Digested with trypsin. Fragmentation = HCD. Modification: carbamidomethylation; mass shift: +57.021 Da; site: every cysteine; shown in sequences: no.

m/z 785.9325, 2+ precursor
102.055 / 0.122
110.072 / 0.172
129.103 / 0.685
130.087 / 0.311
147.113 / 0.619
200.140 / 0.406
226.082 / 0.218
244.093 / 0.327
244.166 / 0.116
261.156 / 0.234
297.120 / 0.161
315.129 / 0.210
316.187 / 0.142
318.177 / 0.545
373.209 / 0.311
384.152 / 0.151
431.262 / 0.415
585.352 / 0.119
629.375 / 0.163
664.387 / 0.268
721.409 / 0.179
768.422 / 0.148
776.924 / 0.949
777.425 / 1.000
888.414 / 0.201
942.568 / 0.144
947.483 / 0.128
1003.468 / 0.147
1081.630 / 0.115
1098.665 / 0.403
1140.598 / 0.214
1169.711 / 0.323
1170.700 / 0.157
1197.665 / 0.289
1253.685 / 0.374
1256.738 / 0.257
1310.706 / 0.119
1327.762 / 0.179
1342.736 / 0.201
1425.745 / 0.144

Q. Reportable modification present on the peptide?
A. No.

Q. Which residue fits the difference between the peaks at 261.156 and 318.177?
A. The gap comes to 57.021. The residue that fits is glycine (G), residue mass 57.021.

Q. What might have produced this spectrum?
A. ENASAGVERLLLGNK
P(correct): 99%

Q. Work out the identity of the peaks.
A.
mz,ion
147.113,y1
261.156,y2
318.177,y3
431.262,y4
942.568,y8
1098.665,y10
1169.711,y11
585.352,y11++
1256.738,y12
1327.762,y13
664.387,y13++
721.409,y14++
244.093,b2
315.129,b3
1140.598,b11
1253.685,b12
1310.706,b13
129.103,y1-H2O
130.087,y1-NH3
1081.630,y10-NH3
226.082,b2-H2O
297.120,b3-H2O
384.152,b4-H2O
102.055,a1
776.924,p-H2O++
777.425,p-NH3++

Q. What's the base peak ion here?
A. m/z 777.425 is due to p-NH3++, that is, the whole peptide after loss of ammonia.

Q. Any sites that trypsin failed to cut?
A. Yes, 1: after R9.